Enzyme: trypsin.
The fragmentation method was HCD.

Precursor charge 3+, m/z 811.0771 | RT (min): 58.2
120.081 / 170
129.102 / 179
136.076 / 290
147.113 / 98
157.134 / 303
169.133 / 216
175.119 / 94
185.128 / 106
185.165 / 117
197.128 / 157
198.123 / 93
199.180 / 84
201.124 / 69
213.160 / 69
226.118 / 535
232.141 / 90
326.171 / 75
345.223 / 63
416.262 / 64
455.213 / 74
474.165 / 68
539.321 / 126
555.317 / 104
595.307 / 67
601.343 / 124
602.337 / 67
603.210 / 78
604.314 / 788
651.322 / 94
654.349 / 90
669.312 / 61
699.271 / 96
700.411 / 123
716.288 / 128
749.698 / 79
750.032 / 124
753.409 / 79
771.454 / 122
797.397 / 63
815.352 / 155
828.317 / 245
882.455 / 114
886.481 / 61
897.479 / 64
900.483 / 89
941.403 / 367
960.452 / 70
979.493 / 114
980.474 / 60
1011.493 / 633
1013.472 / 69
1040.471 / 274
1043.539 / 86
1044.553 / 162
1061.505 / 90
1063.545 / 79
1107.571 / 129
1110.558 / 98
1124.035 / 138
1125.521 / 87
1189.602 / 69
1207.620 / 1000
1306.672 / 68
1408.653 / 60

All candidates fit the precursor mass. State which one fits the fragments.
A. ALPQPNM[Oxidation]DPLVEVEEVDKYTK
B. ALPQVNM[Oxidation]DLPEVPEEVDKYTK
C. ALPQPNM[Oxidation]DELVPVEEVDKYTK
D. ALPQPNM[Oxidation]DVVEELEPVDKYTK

ALPQPNM[Oxidation]DELVPVEEVDKYTK, candidate C. Tally of matched b and y ions: 9 for A, 10 for B, 13 for C and 8 for D.

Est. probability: 0.95
Peak annotations: 129.10: y(1)-H2O; 136.08: imm. Y; 147.11: y(1); 157.13: a(2); 169.13: internal-VP-CO; 185.13: b(2); 185.17: internal-LV-CO; 197.13: internal-VP; 198.12: internal-PQ-CO; 213.16: internal-LV; 226.12: internal-PQ; 326.17: internal-PVE; 455.21: internal-PVEE; 474.17: internal-PNM[Oxidation]D; 539.32: y(4); 595.31: y(10)-H2O++; 603.21: internal-PNM[Oxidation]DE; 604.31: y(10)++; 654.35: y(5); 699.27: internal-PQPNM[Oxidation]D; 716.29: internal-PNM[Oxidation]DEL; 749.70: y(19)+++; 750.03: y(19)+++ M+1; 753.41: y(6); 882.46: y(7); 1011.49: y(8); 1110.56: y(9); 1124.04: y(19)++; 1125.52: b(10); 1189.60: y(10)-H2O; 1207.62: y(10); 1306.67: y(11)